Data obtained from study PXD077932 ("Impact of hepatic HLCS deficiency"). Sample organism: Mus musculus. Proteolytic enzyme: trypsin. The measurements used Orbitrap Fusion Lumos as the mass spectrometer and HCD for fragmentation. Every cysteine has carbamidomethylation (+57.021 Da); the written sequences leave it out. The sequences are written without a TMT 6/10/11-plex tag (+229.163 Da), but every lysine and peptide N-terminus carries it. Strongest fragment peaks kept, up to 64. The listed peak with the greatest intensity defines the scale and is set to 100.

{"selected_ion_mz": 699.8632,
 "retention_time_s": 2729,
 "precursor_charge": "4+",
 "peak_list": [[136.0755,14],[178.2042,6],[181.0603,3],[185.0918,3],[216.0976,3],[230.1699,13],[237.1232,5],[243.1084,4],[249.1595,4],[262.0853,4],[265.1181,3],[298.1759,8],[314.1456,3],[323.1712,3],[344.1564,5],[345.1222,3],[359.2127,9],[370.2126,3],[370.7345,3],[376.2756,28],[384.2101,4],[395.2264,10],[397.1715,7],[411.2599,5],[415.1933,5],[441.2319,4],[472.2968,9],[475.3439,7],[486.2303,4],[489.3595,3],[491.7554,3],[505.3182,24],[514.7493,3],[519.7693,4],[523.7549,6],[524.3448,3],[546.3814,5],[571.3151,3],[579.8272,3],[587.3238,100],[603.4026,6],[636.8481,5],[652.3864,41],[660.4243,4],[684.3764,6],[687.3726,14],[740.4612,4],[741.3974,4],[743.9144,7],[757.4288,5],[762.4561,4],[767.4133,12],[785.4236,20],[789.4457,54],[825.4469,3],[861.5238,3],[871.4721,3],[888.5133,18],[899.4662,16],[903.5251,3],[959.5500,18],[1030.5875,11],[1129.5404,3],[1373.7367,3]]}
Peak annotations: 376.2756 [y1 +K], 505.3182 [y2 +E], 652.3864 [y3 +F], 789.4457 [y4 +H], 395.2264 [y4^2+], 888.5133 [y5 +V], 959.5500 [y6 +A], 1030.5875 [y7 +A], 579.8272 [y8^2+ +Q], 636.8481 [y9^2+ +N], 1373.7367 [y10 +T], 687.3726 [y10^2+], 743.9144 [y11^2+ +I], 825.4469 [y12^2+ +Y], 359.2127 [b1 +E], 472.2968 [b2 +L], 587.3238 [b3 +D], 684.3764 [b4 +P], 785.4236 [b5 +T], 899.4662 [b6 +N], 571.3151 [y8-NH3^2+], 767.4133 [b5-H2O], 1129.5404 [b8-H2O], 757.4288 [a5], 871.4721 [a6], 216.0976 [internal-TN], 237.1232 [internal-TY-CO], 243.1084 [internal-NQ], 262.0853 [internal-NM[+15.9949]], 265.1181 [internal-TY], 314.1456 [internal-NQA], 344.1564 [internal-TNQ], 415.1933 [internal-TNQA], 136.0755 [immonium Y], 230.1699 [intact tag]
Peptide candidates:
- ELDPTNM[+15.9949]TYITNQAAVHFEK | 99%
Molecular formula: C118[13C]8H196N28[15N]2O39S
Theoretical neutral mass: 2795.4206 Da
Precursor mass error: +1.1 ppm
Protein match: Stress-induced-phosphoprotein 1 (Stip1, Q60864)
Protein positions: 253-272
Neutral mass: 2795.424 Da
Order not shown by the fragments: M7-T8